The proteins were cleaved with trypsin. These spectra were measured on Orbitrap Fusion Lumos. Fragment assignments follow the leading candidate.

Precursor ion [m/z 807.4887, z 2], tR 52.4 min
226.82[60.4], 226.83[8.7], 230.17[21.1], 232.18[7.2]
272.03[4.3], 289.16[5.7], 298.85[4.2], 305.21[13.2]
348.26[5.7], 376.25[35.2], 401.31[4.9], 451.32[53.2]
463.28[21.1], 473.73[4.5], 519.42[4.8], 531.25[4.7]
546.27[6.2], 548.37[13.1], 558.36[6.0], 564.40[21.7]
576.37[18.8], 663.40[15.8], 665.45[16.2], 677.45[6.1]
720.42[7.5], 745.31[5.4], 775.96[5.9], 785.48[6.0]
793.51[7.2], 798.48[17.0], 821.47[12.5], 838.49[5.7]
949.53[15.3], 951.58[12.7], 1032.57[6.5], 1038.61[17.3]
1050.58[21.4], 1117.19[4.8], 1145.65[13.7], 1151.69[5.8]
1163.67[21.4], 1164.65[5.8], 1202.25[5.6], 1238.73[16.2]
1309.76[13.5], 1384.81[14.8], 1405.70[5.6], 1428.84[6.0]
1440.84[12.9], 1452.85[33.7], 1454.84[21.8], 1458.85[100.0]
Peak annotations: 305.21 -> whole tag, 348.26 -> a1, 376.25 -> b1, 451.32 -> y1, 463.28 -> b2, 548.37 -> a3, 558.36 -> b3-H2O, 564.40 -> y2, 576.37 -> b3, 663.40 -> b4, 665.45 -> y3, 720.42 -> b5, 793.51 -> y4, 798.48 -> p-H2O++, 821.47 -> b6, 949.53 -> b7, 951.58 -> y6, 1032.57 -> b8-H2O, 1038.61 -> y7, 1050.58 -> b8, 1145.65 -> b9-H2O, 1151.69 -> y8, 1163.67 -> b9, 1238.73 -> y9
Top hit: [TMTpro]-ASLSGTQTIK[TMTpro]
Assignment confidence: 0.99
PTMs: a TMTpro tag on the N-terminus and a TMTpro tag on K10
Elemental formula: C58[13C]14H126N14[15N]4O22
Explained intensity: 50%
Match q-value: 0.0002
Measured neutral mass: 1612.963 Da
Order not shown by the fragments: none